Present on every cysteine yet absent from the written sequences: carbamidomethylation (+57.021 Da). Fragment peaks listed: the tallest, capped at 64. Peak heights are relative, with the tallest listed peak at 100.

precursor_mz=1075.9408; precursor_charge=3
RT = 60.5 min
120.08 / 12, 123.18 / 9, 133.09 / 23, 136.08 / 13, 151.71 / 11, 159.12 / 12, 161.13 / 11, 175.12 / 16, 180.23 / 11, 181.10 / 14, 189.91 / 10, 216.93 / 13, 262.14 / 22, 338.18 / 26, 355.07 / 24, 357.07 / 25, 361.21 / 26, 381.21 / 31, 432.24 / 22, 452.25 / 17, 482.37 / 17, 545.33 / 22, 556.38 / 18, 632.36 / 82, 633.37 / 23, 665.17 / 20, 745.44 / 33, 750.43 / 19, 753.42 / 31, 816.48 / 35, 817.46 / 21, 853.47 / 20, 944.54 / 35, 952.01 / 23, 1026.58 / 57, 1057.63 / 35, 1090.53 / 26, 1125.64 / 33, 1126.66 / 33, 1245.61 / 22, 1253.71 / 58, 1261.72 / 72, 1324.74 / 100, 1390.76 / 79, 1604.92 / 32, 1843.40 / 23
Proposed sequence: LPFLAHALYVQAPTVTIEGFLQALSLAVDK
Est. probability: 99%
Modifications: none; Calculated monoisotopic mass: 3224.7849 Da; Taxon: Homo sapiens; Residues whose order the peaks leave open: L1-A7, L8-Y9, P13-V15, T16-I17, G19-F20, D29-K30
Assignments: [(120.08, "immonium F"), (136.08, "immonium Y"), (262.14, "y2"), (361.21, "y3"), (432.24, "y4"), (545.33, "y5"), (632.36, "y6"), (745.44, "y7"), (750.43, "b7"), (753.42, "b14-NH3(2+)"), (816.48, "y8"), (853.47, "b16-NH3(2+)"), (944.54, "y9"), (1026.58, "b9"), (1057.63, "y10"), (1125.64, "b10"), (1253.71, "b11"), (1261.72, "y12"), (1324.74, "b12"), (1390.76, "y13"), (1604.92, "y15")]

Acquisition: Taxon: Homo sapiens. Proteolytic enzyme: trypsin. Spectra were acquired by HCD fragmentation.